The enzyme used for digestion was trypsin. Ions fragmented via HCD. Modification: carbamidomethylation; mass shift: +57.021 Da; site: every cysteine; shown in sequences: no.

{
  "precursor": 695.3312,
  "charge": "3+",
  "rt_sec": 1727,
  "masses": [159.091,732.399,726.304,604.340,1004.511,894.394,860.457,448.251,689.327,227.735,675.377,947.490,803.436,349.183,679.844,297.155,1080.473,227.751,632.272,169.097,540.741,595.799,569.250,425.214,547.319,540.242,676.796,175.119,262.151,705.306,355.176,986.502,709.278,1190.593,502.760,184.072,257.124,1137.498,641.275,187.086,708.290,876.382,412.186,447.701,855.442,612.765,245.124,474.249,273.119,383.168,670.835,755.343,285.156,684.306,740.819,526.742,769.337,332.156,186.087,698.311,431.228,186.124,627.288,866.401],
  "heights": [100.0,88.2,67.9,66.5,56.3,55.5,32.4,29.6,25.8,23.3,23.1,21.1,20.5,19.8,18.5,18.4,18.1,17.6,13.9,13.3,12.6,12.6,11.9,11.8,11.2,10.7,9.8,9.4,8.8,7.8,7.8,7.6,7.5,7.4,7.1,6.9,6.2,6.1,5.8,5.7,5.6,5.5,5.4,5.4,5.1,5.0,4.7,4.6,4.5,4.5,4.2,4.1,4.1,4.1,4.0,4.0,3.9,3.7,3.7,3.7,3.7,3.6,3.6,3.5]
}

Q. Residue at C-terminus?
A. It is arginine (R).

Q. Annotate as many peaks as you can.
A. imm. W 159.091 | y8 732.399 | b7 726.304 | y6 604.340 | y12 1004.511 | b9 894.394 | y10 860.457 | y4 448.251 | precursor-H2O+++ 689.327 | y7 675.377 | y11 947.490 | y9 803.436 | y3 349.183 | y15++ 679.844 | b3 297.155 | b10 1080.473 | b2 169.097 | y13++ 595.799 | b4 425.214 | y5 547.319 | b5 540.242 | y1 175.119 | y2 262.151 | int(PAW) 355.176 | y12-H2O 986.502 | b7-NH3 709.278 | y13 1190.593 | y12++ 502.760 | int(QQ) 257.124 | b11 1137.498 | b7-H2O 708.290 | b9-H2O 876.382 | y2-NH3 245.124 | y11++ 474.249 | int(GSGA) 273.119 | y15-H2O++ 670.835 | int(GAGV) 285.156 | y3-NH3 332.156 | int(GAG) 186.087 | a7 698.311 | y4-NH3 431.228 | a9 866.401

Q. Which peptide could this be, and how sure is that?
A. PAQQDGEPAWGSGAGAGVVSSR (99%)